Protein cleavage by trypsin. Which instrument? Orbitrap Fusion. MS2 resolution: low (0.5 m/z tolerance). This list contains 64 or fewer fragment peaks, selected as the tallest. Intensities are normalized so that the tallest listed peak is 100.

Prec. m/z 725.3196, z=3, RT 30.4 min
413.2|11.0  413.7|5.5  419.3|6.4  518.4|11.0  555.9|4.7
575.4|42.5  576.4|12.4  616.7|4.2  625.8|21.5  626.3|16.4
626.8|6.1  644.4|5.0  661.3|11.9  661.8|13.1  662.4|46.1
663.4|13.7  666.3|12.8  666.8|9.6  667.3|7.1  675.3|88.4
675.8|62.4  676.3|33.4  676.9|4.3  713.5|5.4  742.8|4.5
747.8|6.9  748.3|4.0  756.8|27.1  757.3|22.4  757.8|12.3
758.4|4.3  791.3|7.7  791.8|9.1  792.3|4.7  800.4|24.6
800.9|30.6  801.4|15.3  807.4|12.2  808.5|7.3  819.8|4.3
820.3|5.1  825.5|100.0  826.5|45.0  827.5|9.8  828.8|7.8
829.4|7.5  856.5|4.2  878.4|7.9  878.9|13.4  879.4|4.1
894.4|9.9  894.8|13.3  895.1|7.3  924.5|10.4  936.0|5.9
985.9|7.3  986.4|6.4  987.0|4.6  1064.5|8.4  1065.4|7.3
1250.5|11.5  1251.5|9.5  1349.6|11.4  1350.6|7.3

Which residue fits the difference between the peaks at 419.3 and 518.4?
The difference is 99.1, which corresponds to valine (V), residue mass 99.1.

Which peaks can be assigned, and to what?
419.3 -> y4 | 518.4 -> y5 +V | 575.4 -> y6 +G | 662.4 -> y7 +S | 825.5 -> y8 +Y | 413.2 -> y8²⁺ | 924.5 -> y9 +V | 555.9 -> y10²⁺ +W | 1064.5 -> b9 | 1250.5 -> b10 +W | 625.8 -> b10²⁺ | 1349.6 -> b11 +V | 675.3 -> b11²⁺ | 756.8 -> b12²⁺ +Y | 800.4 -> b13²⁺ +S | 828.8 -> b14²⁺ +G | 878.4 -> b15²⁺ +V | 985.9 -> b17²⁺ +NT | 644.4 -> y7-H2O | 807.4 -> y8-H2O | 666.3 -> b11-H2O²⁺ | 747.8 -> b12-H2O²⁺ | 791.3 -> b13-H2O²⁺ | 576.4 -> y6 isotope | 663.4 -> y7 isotope | 826.5 -> y8 isotope | 1251.5 -> b10 isotope | 1350.6 -> b11 isotope

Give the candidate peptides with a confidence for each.
- GYDHPDYTDWVYSGVNTGK: 0.99

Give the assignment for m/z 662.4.
m/z 662.4 represents y7, namely the last 7 residues (SGVNTGK), charge 1+.

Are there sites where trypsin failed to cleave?
There are none.

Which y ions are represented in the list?
y4, y5, y6, y7, y8, y9 and y10.

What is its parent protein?
Fructose-6-phosphate phosphoketolase (Blon_1722, B7GSW8, Bifidobacterium longum), residues 792 to 810.